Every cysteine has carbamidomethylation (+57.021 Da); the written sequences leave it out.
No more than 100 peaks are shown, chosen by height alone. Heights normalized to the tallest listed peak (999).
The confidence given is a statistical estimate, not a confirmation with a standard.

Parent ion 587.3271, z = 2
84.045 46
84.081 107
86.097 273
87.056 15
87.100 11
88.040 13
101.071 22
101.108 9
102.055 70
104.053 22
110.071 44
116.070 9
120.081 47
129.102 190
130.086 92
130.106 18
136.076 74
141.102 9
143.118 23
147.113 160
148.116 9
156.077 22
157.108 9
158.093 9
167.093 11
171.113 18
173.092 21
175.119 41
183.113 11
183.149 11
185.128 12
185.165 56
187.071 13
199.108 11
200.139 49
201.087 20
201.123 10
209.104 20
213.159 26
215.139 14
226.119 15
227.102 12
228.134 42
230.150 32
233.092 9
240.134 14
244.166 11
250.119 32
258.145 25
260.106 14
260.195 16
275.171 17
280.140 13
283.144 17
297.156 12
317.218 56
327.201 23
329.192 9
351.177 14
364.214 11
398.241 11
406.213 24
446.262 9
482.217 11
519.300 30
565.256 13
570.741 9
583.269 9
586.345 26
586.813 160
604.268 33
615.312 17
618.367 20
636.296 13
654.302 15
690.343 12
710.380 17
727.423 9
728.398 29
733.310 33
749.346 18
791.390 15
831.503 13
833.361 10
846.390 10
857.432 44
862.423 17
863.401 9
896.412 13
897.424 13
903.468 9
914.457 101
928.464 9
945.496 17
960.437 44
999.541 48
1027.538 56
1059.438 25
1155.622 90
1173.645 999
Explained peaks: 84.045 imm E-H2O, 84.081 imm K-NH3, 86.097 imm L/I, 87.100 imm L/I isotope, 101.108 imm K, 102.055 imm E, 129.102 y1-H2O, 130.086 y1-NH3, 130.106 y1-H2O isotope, 147.113 y1, 148.116 y1 isotope, 260.195 y2, 317.218 y3, 446.262 y4, 615.312 b5, 710.380 b6-H2O, 728.398 b6, 857.432 b7, 897.424 b8-NH3, 914.457 b8, 999.541 y9-H2O, 1027.538 b9, 1173.645 precursor
Best match: REEVTLEGIK
Confidence: 0.65
Close rivals: RDELTLEGIK (confidence 0.30)
Precursor neutral mass: 1172.640 Da

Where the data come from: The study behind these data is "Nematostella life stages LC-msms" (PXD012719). Species sampled: Nematostella vectensis. Cleavage enzyme: trypsin. Acquisition was done on Q Exactive. Fragment m/z values are singly charged equivalents where a charge could be assigned, and as recorded otherwise.